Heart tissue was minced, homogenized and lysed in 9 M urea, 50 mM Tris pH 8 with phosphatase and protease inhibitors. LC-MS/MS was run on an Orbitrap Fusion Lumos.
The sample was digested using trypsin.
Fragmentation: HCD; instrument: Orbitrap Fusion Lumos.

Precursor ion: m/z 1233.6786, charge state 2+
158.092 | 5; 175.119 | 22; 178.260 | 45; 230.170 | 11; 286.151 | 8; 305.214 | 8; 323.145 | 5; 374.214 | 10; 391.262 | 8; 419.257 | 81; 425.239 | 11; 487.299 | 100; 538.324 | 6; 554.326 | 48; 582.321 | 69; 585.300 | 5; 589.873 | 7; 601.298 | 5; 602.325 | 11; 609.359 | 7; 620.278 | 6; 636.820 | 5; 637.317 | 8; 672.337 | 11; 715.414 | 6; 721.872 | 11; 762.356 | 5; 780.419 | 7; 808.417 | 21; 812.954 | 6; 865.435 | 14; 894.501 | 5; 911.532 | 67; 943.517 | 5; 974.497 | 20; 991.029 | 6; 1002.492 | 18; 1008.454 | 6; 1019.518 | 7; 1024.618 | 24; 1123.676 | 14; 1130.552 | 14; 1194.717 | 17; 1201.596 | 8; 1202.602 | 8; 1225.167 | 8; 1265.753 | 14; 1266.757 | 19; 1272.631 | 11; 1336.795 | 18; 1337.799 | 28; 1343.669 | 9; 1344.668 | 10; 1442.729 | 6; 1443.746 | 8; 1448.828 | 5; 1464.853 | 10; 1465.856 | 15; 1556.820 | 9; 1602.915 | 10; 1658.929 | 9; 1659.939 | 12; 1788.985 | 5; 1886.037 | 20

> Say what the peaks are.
{"175.119": "y1", "374.214": "y3", "487.299": "y4", "602.325": "y5", "715.414": "y6", "911.532": "y8", "1024.618": "y9", "1123.676": "y10", "1194.717": "y11", "1265.753": "y12", "1336.795": "y13", "1464.853": "y14", "1658.929": "y16", "894.501": "y17^2", "419.257": "b1", "582.321": "b2", "808.417": "b4", "865.435": "b5", "1002.492": "b6", "1130.552": "b7", "1201.596": "b8", "1272.631": "b9", "1343.669": "b10", "672.337": "b10^2", "1442.729": "b11", "721.872": "b11^2", "158.092": "y1-NH3", "286.151": "y2-NH3", "585.300": "y5-NH3", "391.262": "a1", "554.326": "a2", "780.419": "a4", "974.497": "a6", "1225.167": "precursor-NH3^2", "323.145": "int GHQ", "425.239": "int PVLD", "538.324": "int PVLDL", "609.359": "int PVLDLA", "620.278": "int PEGHQA", "305.214": "whole tag", "1202.602": "b8 M+1", "1266.757": "y12 M+1", "1337.799": "y13 M+1", "1344.668": "b10 M+1", "1465.856": "y14 M+1", "1659.939": "y16 M+1"}

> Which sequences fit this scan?
(tmtpro)-NYPEGHQAAAVLPVLDLAQR (confidence 99%)

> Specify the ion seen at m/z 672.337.
That peak, m/z 672.337, is b10^2: the first 10 residues (NYPEGHQAAA), charge 2+.

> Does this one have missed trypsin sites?
No missed sites.

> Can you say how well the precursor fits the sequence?
m/z (calc) = 1233.6748; error = +3.0 ppm.

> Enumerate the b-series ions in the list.
b1, b2, b4, b5, b6, b7, b8, b9, b10 and b11.